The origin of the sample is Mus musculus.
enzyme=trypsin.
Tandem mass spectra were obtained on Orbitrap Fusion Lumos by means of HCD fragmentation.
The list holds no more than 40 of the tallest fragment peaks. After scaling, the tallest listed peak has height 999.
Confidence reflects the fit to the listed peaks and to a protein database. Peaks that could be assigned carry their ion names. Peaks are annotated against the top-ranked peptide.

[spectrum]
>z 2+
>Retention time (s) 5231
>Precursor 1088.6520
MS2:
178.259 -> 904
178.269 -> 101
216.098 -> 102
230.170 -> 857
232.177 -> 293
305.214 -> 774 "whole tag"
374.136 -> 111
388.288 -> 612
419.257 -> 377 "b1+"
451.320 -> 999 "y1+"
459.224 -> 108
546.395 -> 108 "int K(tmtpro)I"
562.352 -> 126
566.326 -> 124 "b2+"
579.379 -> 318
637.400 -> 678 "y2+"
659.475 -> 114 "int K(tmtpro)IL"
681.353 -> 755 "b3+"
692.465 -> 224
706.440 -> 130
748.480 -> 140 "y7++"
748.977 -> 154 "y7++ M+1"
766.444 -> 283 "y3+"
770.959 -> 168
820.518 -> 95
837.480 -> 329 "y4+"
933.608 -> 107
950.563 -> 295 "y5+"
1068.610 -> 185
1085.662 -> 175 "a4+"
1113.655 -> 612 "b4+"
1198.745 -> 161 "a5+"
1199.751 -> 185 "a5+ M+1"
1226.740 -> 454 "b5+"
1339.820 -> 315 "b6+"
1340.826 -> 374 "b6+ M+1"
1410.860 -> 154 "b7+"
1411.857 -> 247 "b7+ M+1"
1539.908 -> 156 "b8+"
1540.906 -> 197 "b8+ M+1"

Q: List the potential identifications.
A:
1) (tmtpro)-NFDK(tmtpro)ILAEWK(tmtpro) | 0.99

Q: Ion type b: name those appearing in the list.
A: b1, b2, b3, b4, b5, b6, b7 and b8.

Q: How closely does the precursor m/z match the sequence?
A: A theoretical m/z of 1088.6510 puts the error at +1.0 ppm.